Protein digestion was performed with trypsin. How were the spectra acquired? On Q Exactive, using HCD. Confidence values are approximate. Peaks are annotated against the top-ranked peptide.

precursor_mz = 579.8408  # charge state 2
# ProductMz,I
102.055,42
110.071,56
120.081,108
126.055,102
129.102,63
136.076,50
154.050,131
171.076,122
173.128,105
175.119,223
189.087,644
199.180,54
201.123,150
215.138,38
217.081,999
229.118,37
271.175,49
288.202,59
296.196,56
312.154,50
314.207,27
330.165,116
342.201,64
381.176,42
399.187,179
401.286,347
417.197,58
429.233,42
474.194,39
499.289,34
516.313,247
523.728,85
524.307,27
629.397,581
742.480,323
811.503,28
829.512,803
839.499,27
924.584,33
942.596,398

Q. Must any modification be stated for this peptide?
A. No, none.

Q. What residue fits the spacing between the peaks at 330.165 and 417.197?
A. The gap amounts to 87.032; the matching residue is serine (S) at residue mass 87.032.

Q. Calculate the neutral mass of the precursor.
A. 1157.667 Da, the result of (m/z minus 1.00728) times 2.

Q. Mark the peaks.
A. {"b2": 217.081, "y7": 829.512, "a2": 189.087, "y5": 629.397, "y8": 942.596, "y3": 401.286, "y6": 742.480, "y4": 516.313, "y1": 175.119, "b4-18": 399.187, "LS internal": 201.123, "b3": 330.165, "LS-28 internal": 173.128, "IID internal": 342.201, "y2": 288.202, "b4": 417.197, "LSI-18 internal": 296.196, "b3-18": 312.154, "y2-17": 271.175, "Imm-E": 102.055, "SIID internal": 429.233, "ID internal": 229.118, "y4-17": 499.289, "y8-18": 924.584, "y7-18": 811.503, "LSI internal": 314.207}

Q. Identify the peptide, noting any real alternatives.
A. SELSIIDLLR
Est. probability: 0.99

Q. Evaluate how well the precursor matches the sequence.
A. The m/z should be 579.8401 in theory, so the error is +1.3 ppm.

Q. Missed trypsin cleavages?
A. The peptide contains none.

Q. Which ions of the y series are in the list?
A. y1, y2, y3, y4, y5, y6, y7 and y8.